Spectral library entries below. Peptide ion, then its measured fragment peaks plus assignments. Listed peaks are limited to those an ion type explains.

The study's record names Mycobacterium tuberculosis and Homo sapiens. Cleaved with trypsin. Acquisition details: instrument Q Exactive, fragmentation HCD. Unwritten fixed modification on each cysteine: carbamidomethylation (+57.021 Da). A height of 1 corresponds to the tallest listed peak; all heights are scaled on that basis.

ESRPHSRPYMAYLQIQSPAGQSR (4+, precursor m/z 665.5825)
101.071;0.368(immonium Q) 110.071;0.045(immonium H) 129.066;0.070(int. AG) 136.075;0.375(immonium Y) 141.102;0.066(int. PA-CO)
157.096;0.048(int. SP-CO) 169.097;0.052(int. PA) 175.119;0.133(y1+) 185.092;0.055(int. SP) 198.087;0.069(int. QS-H2O)
199.071;0.059(b2-H2O+) 214.154;0.098(int. LQ-CO) 216.097;0.091(int. QS) 242.149;0.186(int. LQ) 262.150;0.053(y2+)
308.163;0.305(y6++) 351.680;0.054(y7++) 354.177;0.051(int. PAGQ) 370.208;0.049(int. QIQ) 373.182;0.119(b3+)
406.702;0.056(y8-H2O++) 447.230;0.203(y4+) 518.267;0.279(y5+) 598.293;0.081(y6-NH3+) 615.319;0.918(y6+)
621.292;0.052(b10++) 648.299;0.097(b11-NH3++) 656.812;0.405(b11++) 684.337;0.050(y7-H2O+) 685.331;0.047(y7-NH3+)
702.351;0.683(y7+) 729.833;0.081(b12-NH3++) 738.344;0.783(b12++) 794.887;0.550(b13++) 795.387;0.589(b13++ iso1)
812.399;0.094(y8-H2O+) 813.385;0.148(y8-NH3+) 830.410;0.315(y8+) 849.909;0.044(b14-H2O++) 858.915;1.000(b14++)
915.460;0.144(b15++) 943.493;0.146(y9+) 979.487;0.074(b16++)
Confidence: firm

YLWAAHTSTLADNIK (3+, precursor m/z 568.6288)
110.071;0.169(immonium H) 129.102;0.130(y1-H2O+) 130.086;0.090(y1-NH3+) 136.075;1.000(immonium Y) 147.112;0.143(y1+)
159.091;0.182(immonium W) 181.108;0.023(int. AH-CO) 209.103;0.067(int. AH) 215.138;0.029(int. TL) 230.077;0.021(int. DN)
230.131;0.027(int. WA-CO) 239.113;0.034(int. HT) 249.159;0.463(a2+) 258.123;0.043(int. WA) 260.196;0.045(y2+)
272.175;0.017(int. LW-CO) 277.154;0.066(b2+) 280.140;0.032(int. AAH) 300.172;0.017(int. LW) 301.112;0.020(int. ADN)
310.150;0.016(int. AHT) 329.159;0.015(int. WAA) 357.213;0.016(y3-NH3+) 374.239;0.049(y3+) 466.219;0.021(int. WAAH)
489.268;0.034(y4+) 541.283;0.066(y10-H2O++) 550.292;0.053(y10++) 560.305;0.048(y5+) 576.803;0.034(y11-H2O++)
585.807;0.018(y11++) 612.321;0.025(y12-H2O++) 621.326;0.026(y12++) 673.390;0.021(y6+) 705.856;0.026(y13-NH3++)
714.367;0.044(y13++) 774.434;0.024(y7+) 962.512;0.089(y9+) 1099.572;0.022(y10+)
Confidence: firm